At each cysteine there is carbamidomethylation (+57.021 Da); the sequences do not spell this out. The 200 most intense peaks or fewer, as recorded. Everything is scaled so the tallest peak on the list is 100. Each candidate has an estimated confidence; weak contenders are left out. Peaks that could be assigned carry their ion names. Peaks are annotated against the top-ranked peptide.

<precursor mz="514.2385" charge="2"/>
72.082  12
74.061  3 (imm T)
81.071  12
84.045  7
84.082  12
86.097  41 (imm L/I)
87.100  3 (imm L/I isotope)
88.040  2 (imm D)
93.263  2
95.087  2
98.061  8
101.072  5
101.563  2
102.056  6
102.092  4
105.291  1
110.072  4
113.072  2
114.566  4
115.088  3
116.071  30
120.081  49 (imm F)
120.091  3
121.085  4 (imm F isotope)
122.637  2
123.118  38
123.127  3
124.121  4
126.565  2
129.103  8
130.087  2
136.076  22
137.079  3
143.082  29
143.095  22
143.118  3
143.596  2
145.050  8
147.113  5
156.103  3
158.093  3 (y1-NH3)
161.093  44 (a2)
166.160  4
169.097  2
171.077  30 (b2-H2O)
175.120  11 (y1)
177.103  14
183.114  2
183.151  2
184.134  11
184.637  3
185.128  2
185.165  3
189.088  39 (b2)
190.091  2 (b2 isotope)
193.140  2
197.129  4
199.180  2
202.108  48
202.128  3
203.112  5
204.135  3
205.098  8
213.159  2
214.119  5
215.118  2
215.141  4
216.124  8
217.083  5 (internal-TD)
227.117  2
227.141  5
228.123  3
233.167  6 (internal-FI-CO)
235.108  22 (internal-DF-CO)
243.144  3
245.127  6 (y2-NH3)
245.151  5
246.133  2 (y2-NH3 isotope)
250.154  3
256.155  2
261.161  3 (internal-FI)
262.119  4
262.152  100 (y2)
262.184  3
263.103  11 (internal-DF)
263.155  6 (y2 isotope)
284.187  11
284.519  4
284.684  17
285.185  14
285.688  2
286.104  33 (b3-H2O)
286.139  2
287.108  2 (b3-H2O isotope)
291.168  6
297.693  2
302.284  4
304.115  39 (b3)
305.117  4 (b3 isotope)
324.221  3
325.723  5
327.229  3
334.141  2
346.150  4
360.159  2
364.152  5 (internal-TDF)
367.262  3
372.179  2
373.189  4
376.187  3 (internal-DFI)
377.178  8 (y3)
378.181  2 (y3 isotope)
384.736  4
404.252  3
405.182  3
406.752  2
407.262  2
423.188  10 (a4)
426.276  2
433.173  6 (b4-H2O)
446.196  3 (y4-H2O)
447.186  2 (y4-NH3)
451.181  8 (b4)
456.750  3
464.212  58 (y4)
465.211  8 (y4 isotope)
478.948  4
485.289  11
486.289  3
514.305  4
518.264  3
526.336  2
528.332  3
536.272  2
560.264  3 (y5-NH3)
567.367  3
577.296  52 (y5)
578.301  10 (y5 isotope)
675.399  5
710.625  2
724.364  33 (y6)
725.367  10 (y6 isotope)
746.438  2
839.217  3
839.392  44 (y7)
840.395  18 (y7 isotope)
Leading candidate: STDFISDSR, 0.99
Elemental formula: C42H66N12O18 | Mass error: +0.6 ppm | Matched intensity: 56% | Bond coverage: 7 of 8 | From protein: Glyceraldehyde-3-phosphate dehydrogenase (GAP, D7FSU9) | Protein positions: 326-334 | Measured neutral mass: 1026.462 Da

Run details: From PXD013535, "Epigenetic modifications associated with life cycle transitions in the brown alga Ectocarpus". Sample origin: Ectocarpus siliculosus. The sample: strain: Ec32; material: histones from isolated nuclei; extract: acid-extracted histones, SDS-PAGE gel band, protease digest. Protease: trypsin. Instrument = Q Exactive HF-X; fragmentation = HCD.